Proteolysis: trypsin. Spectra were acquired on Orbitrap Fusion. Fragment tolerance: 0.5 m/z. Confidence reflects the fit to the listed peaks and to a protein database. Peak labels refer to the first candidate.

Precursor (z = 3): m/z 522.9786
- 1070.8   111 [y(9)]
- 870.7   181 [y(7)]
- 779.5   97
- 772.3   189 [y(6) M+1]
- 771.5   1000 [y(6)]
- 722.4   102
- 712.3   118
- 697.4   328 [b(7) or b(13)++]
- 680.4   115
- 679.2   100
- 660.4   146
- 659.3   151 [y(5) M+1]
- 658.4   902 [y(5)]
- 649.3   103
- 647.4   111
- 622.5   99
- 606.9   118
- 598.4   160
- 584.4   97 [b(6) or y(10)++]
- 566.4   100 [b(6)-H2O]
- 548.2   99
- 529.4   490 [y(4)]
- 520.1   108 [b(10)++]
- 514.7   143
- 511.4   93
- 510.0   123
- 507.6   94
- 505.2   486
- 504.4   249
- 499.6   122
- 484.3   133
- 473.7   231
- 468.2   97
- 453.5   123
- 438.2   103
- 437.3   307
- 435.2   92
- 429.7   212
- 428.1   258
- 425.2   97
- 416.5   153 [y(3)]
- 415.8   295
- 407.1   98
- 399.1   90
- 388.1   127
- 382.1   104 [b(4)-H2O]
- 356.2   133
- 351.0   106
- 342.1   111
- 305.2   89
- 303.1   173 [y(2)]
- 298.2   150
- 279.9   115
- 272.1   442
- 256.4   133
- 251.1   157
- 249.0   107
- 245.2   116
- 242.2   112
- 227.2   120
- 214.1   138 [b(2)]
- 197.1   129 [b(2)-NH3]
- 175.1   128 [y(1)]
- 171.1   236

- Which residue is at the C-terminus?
  Arginine, R.

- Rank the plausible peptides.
  * VNVSPSLVLELLQR (prob. 99%)